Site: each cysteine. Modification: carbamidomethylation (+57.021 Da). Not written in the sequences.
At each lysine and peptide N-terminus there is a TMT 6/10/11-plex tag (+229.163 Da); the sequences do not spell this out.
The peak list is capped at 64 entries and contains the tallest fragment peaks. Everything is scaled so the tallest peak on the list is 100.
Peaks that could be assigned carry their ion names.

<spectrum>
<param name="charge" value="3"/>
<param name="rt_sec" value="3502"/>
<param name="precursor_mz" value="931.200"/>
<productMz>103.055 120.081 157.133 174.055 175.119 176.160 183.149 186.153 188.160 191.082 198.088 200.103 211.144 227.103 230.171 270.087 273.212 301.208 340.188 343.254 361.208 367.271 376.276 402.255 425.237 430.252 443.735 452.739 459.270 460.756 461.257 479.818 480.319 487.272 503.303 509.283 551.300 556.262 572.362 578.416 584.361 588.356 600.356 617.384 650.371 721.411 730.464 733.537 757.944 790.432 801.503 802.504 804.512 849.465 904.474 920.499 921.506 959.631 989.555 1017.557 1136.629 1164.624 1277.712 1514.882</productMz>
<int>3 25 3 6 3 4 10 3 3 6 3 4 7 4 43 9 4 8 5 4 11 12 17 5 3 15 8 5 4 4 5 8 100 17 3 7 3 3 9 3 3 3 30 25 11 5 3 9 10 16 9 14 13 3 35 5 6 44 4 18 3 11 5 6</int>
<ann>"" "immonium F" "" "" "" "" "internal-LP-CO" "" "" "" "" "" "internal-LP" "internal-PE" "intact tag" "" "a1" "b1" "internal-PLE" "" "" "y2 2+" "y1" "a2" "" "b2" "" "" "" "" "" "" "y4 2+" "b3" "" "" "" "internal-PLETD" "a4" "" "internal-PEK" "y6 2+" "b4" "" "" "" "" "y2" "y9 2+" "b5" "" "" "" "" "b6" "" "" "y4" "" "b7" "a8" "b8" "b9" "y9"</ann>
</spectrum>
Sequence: AEGLW(+3.99)NLFLPLETDPEKK
Probability correct: 90%
Also possible: none close
Elemental formula: C121[13C]12H210N25[15N]3O36; Explained intensity: 69%; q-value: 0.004; Stretches of unproven order: P10-E12, T13-D14, P15-E16

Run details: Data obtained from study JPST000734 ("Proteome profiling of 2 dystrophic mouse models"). Species: Mus musculus. Sample conditions: strain: C57BL/6 background; material: tibialis anterior muscle; health: mixed: healthy and Duchenne muscular dystrophy models; time: 80 weeks of age; multiplexed genotypes: wild type, mdx, mdx52 (3 mice each); fraction: IEF fraction 43. Peptides were generated by digestion with trypsin. Which instrument and fragmentation? Q Exactive and HCD.